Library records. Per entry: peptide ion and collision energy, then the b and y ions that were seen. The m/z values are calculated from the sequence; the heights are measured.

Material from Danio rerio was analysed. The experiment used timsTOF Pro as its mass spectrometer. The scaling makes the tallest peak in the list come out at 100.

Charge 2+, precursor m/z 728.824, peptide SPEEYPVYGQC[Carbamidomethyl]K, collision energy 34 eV
    307.14 = 14 y(2)
    314.13 = 18 b(3)
    435.20 = 9 y(3)
    443.18 = 60 b(4)
    492.22 = 25 y(4)
    606.24 = 39 b(5)
    655.29 = 29 y(5)
    703.29 = 6 b(6)
    754.36 = 10 y(6)
    802.36 = 7 b(7)
    851.41 = 100 y(7)
    965.43 = 7 b(8)
    1014.47 = 15 y(8)
    1022.45 = 3 b(9)
    1143.51 = 6 y(9)
    1150.51 = 1 b(10)
    1272.56 = 7 y(10)

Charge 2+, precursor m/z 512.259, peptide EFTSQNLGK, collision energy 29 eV
    204.13 = 11 y(2)
    277.12 = 10 b(2)
    317.22 = 19 y(3)
    378.17 = 2 b(3)
    431.26 = 35 y(4)
    465.20 = 10 b(4)
    559.32 = 25 y(5)
    646.35 = 100 y(6)
    707.30 = 5 b(6)
    747.40 = 55 y(7)
    894.47 = 8 y(8)

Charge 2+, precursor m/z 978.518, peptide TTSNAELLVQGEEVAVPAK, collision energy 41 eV
    315.20 = 100 y(3)
    404.18 = 23 b(4)
    414.27 = 29 y(4)
    475.21 = 27 b(5)
    485.31 = 17 y(5)
    584.38 = 18 y(6)
    604.26 = 31 b(6)
    713.42 = 18 y(7)
    717.34 = 28 b(7)
    830.43 = 25 b(8)
    842.46 = 29 y(8)
    899.48 = 24 y(9)
    929.49 = 14 b(9)
    1027.54 = 14 y(10)
    1057.55 = 19 b(10)
    1114.57 = 14 b(11)
    1239.69 = 8 y(12)
    1352.78 = 23 y(13)